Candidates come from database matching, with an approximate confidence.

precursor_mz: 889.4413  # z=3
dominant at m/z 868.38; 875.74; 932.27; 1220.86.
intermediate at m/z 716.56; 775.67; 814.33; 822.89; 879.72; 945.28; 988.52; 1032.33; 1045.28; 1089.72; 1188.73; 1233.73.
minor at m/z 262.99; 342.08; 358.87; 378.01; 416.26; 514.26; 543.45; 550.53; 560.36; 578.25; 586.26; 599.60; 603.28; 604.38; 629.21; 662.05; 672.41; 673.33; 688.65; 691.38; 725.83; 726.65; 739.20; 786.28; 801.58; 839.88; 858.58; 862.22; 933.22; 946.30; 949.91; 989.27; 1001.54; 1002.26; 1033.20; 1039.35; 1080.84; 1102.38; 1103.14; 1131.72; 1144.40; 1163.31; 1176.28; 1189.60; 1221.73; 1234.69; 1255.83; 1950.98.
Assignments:
y5: 603.28
y6 +I: 716.56
y6^2: 358.87
y7^2 +D: 416.26
y11^2: 662.05
y12^2 +K: 725.83
y13^2 +V: 775.67
y14^2 +E: 839.88
y15^2 +A: 875.74
y16^2 +I: 932.27
y18^2 +SI: 1032.33
y18^3: 688.65
y19^2 +D: 1089.72
y20^2 +M[+15.9949]: 1163.31
y21^2 +D: 1220.86
b3 +[+26.0157]-SLD: 342.08
b5 +M[+15.9949]D: 604.38
b6 +S: 691.38
b17: 1950.98
y4-H2O: 514.26
y10-H2O: 1233.73
b7-H2O: 786.28
y21^3 or y7-NH3: 814.33
b9 or y17^2: 988.52
y10-H2O+i: 1234.69
Peptide matches:
1) [+26.0157]-SLDM[+15.9949]DSIIAEVKAQYEDIANRSR	85%
2) none of these	15%
Modified residues: an acetaldehyde adduct on the N-terminus and oxidation on M4; Monoisotopic mass: 2665.3017 Da; Precursor mass error: +0.1 ppm; Cleavages seen: 14 of 22; Organism: Homo sapiens; Neutral mass: 2665.302 Da; Order taken from the database: S1-L2, A13-E16, A19-R23

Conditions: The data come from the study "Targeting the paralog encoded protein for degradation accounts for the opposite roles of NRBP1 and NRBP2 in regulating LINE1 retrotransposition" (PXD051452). This sample is of Homo sapiens origin. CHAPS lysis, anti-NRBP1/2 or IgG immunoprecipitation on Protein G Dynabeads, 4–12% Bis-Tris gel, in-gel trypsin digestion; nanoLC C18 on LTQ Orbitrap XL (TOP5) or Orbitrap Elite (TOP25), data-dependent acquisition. Sample conditions: strain: MCF-7; material: cells; extract: immunoprecipitate, in-gel trypsin digest. Digestion: trypsin. Fragment m/z values are accurate only to about 0.5.